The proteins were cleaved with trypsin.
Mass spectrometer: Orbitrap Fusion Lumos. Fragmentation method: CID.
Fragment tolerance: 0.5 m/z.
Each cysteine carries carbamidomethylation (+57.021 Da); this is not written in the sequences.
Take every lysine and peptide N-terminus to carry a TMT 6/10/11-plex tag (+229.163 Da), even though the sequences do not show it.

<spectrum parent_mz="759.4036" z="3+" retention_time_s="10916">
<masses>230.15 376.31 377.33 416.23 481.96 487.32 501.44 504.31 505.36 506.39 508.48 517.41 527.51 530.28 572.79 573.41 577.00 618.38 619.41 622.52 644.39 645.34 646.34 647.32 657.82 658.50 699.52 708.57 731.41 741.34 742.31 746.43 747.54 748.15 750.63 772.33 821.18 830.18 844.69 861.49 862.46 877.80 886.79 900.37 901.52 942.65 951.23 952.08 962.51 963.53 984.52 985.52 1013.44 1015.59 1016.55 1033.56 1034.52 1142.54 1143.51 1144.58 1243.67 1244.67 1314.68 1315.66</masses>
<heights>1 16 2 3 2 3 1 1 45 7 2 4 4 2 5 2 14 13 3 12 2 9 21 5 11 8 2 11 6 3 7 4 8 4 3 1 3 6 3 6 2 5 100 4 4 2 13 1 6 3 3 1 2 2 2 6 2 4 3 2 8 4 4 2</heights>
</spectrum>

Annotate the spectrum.
376.31 [y1]; 505.36 [y2]; 618.38 [y3]; 746.43 [y4]; 861.49 [y5]; 962.51 [y6]; 481.96 [y6^2+]; 1033.56 [y7]; 416.23 [b1]; 646.34 [b3]; 984.52 [b6]; 572.79 [b7^2+]; 1243.67 [b8]; 622.52 [b8^2+]; 1314.68 [b9]; 657.82 [b9^2+]; 708.57 [b10^2+]; 886.79 [b13^2+]; 951.23 [b14^2+]; 487.32 [y2-H2O]; 1015.59 [y7-H2O]; 741.34 [b4-H2O]; 731.41 [a4]; 377.33 [y1 M+1]; 506.39 [y2 M+1]; 619.41 [y3 M+1]; 647.32 [b3 M+1]; 862.46 [y5 M+1]; 963.53 [y6 M+1]; 985.52 [b6 M+1]; 1034.52 [y7 M+1]; 1244.67 [b8 M+1]; 1315.66 [b9 M+1]

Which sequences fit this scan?
1. WTELPQCVATDQLEK (99%)